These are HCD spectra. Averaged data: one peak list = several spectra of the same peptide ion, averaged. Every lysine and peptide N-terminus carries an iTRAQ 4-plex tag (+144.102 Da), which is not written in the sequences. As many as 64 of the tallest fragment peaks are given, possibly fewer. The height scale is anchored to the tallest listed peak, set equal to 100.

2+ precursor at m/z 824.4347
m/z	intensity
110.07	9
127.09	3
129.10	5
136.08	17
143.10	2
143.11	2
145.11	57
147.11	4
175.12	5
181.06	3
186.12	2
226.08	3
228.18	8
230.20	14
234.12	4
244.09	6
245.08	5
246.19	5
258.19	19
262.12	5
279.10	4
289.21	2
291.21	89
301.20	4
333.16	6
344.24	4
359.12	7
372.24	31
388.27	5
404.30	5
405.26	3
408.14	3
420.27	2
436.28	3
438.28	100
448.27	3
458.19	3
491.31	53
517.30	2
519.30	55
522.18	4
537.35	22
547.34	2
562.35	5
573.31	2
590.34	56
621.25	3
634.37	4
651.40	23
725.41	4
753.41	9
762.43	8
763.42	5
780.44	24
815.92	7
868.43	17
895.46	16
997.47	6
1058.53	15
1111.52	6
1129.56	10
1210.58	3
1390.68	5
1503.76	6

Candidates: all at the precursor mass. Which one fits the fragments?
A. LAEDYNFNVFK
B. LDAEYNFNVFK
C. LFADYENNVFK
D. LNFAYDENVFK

Candidate D, LNFAYDENVFK.

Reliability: 99%
Peak identities: y2 = 438.28, y1 = 291.21, tag ion = 145.11, b4 = 590.34, b3 = 519.30, a3 = 491.31, b2 = 372.24, y5 = 780.44, y4 = 651.40, y3 = 537.35, b1 = 258.19, b6 = 868.43, Imm-Y = 136.08, y6 = 895.46, y7 = 1058.53, a1 = 230.20, y8 = 1129.56, b5 = 753.41, y5-H2O = 762.43, precursor-NH3^2+ = 815.92, internal-DEN = 359.12, b7 = 997.47, b8 = 1111.52, internal-EN = 244.09, internal-NFA = 333.16, internal-NF = 262.12, a4 = 562.35, y5-H2O M+1 = 763.42, y10 = 1390.68, internal-DE = 245.08, y4-NH3 = 634.37, internal-YD = 279.10, internal-YDEN = 522.18, internal-NF-CO = 234.12, a5 = 725.41, a2 = 344.24, internal-DENV = 458.19, internal-YDE = 408.14, internal-EN-H2O = 226.08, b9 = 1210.58, y2-H2O = 420.27, b4-NH3 = 573.31